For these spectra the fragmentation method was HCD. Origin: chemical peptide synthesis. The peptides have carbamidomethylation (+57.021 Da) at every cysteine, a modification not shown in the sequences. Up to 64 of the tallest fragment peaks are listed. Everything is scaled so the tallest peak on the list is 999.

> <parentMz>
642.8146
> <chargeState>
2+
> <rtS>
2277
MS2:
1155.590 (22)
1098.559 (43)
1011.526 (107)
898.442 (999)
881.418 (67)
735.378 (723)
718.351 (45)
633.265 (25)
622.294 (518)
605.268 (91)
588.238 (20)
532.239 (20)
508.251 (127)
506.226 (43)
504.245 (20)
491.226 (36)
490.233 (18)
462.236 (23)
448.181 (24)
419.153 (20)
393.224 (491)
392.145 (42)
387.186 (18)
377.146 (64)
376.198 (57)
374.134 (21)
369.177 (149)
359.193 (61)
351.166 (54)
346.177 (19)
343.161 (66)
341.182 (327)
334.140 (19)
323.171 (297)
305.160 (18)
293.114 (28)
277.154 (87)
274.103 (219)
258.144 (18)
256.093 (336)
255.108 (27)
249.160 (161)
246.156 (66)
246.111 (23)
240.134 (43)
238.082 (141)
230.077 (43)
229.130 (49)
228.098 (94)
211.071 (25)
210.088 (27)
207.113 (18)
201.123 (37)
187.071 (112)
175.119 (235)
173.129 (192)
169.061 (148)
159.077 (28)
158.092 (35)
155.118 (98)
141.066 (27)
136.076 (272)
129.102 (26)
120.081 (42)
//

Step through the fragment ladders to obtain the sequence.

Neutral mass 1283.615 Da (precursor m/z 642.8146, 2+).

Reading from the C-terminal end, the y series starts at water plus a proton (19.018):
y1 175.119: +156.101 = R
y2 246.156: +71.037 = A
y3 393.224: +147.068 = F
y4 508.251: +115.027 = D
y5 622.294: +114.043 = N
y6 735.378: +113.084 = L/I
y7 898.442: +163.064 = Y
y8 1011.526: +113.084 = L/I
y9 1098.559: +87.033 = S
From the last y ion up to MH+: 186.06 = possibly W, or A + D, or E + G (order not shown)

In the b series, reading runs from the N-terminus and begins at a proton (1.007):
b(n) 187.071: +186.064 = possibly W, or A + D, or E + G (order not shown)
b(n) 274.103: +87.032 = S
b(n) 387.186: +113.083 = L/I

Sequence with mass gaps: (186.064 Da)SLYLNDFAR. L is written for L/I.

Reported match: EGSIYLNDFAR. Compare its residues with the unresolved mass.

186.064 = EG (calculated 186.064)
Calculated mass 1283.615 Da; observed 1283.615 Da.

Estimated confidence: secure
Ions assigned: 898.442 (y7); 735.378 (y6); 622.294 (y5); 393.224 (y3); 256.093 (b3-H2O); 136.076 (Imm-Y); 175.119 (y1); 274.103 (b3); 173.129 (SI-CO internal); 249.160 (IY-CO internal); 369.177 (b4-H2O); 169.061 (b2-H2O); 508.251 (y4); 187.071 (b2); 1011.526 (y8); 605.268 (y5-NH3); 277.154 (IY internal); 881.418 (y7-NH3); 246.156 (y2); 343.161 (LND internal); 377.146 (NDF internal); 359.193 (a4); 376.198 (y3-NH3); 229.130 (y2-NH3); 718.351 (y6-NH3); 240.134 (GSI-H2O internal); 506.226 (YLND internal); 230.077 (ND internal); 1098.559 (y9); 120.081 (Imm-F); 201.123 (SI internal); 491.226 (y4-NH3); 158.092 (y1-NH3); 159.077 (a2); 448.181 (NDFA internal); 246.111 (a3); 532.239 (b5-H2O); 334.140 (DFA internal); 387.186 (b4); 490.233 (LNDF internal); 258.144 (GSI internal)